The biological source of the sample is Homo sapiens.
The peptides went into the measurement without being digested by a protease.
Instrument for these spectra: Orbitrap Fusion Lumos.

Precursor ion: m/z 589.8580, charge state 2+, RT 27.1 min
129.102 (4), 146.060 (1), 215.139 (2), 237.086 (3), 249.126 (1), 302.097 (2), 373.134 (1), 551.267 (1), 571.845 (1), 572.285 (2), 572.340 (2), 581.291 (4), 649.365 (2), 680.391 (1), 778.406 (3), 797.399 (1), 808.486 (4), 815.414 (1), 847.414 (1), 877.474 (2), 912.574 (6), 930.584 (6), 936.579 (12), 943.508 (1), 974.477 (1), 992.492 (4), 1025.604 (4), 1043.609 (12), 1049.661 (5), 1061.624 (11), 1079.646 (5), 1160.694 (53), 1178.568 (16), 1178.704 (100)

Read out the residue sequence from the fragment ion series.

Precursor m/z = 589.8580, charge = 2+, neutral mass = 1177.701 Da.

y ladder, read from the C-terminal end, beginning with water plus a proton (19.018):
y2 249.126: +230.108 = a gap consistent with E + T, or M + V
y? 680.391: +431.265 = unidentified residues
y? 808.486: +128.095 = K
y? 936.579: +128.093 = K
y? 1049.661: +113.082 = L/I
From the last y ion to the whole peptide (MH+): 129.05 = E

b series (read from the N-terminus; start 1.007, a proton):
b? 930.584: +929.577 = unidentified residues
b? 1061.624: +131.040 = M
Remaining mass between the last b ion and MH+ - H2O: 99.07 = V

Result: ELKK[431.265]MV, incomplete where a mass is shown. L = Leu or Ile.

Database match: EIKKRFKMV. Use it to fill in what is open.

- RFK: calculated 431.264, observed 431.265
Calculated mass 1177.701 Da; observed 1177.701 Da.

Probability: 99%
Annotated peaks:
a2 215.139
y2 249.126
y5 680.391
y6 808.486
b7-H2O 912.574
b7 930.584
y7 936.579
b8-H2O 1043.609
y8 1049.661
b8 1061.624
precursor 1178.704
Looks chimeric with: GEDVETSKKW [z=2] - b3 302.097, y5 649.365, y6 778.406, y7 877.474, b9 974.477